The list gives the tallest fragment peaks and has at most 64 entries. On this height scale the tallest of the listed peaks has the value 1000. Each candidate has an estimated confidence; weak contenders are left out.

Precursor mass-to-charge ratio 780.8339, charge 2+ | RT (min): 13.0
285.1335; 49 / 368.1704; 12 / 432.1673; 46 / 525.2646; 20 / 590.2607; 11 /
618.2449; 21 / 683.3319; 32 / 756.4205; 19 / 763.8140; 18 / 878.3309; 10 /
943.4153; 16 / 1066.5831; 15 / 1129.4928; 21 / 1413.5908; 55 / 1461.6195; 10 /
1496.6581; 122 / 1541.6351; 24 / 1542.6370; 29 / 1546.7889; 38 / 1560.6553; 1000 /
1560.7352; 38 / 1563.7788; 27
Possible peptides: {"FHM[Oxidation]WMEGTGSYAK": "very strong, 99%"}
Monoisotopic mass: 1559.6537 Da
Share of listed intensity explained: 79%
Bond coverage: 6 of 12
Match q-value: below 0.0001
Neutral mass: 1559.653 Da
Marked peaks:
b2	285.1335
b3-CH4SO	368.1704
b3	432.1673
y5	525.2646
b4	618.2449
y7	683.3319
b6	878.3309
y9	943.4153
y10	1129.4928
y12	1413.5908
p	1560.6553

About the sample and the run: The analysed material came from Akkermansia muciniphila ATCC BAA-835. Recorded for this sample: strain: ATCC BAA-835; treatment: monoculture; medium: BHI base medium; material: cell pellet; time: 24 h. Proteins were digested with trypsin. Instrument of acquisition: timsTOF Pro.